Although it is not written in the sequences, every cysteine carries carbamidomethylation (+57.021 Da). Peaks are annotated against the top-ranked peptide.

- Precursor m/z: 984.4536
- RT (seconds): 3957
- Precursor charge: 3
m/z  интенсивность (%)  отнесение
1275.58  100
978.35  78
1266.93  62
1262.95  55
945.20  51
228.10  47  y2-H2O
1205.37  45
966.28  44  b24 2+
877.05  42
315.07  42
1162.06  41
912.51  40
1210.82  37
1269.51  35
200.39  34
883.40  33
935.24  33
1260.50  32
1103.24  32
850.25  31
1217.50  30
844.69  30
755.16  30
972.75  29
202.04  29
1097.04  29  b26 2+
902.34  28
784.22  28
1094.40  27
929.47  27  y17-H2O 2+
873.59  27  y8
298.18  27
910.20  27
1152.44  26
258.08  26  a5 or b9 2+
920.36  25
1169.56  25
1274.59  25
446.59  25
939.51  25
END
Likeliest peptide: GGGGGGGGGGGCSGSGSSASRGFYFNTVLSLAR (confidence 0.60) / ADAGPLCAACRMAAGPEPPEWEPRWR (confidence 0.15)
The fragments do not clearly separate these candidates.

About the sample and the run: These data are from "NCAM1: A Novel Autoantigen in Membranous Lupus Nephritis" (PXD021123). The biological material was derived from Homo sapiens. The proteins had been digested by trypsin. For these measurements the instrument was Orbitrap Fusion Lumos. Low-resolution MS/MS; allow 0.5 m/z on fragment masses.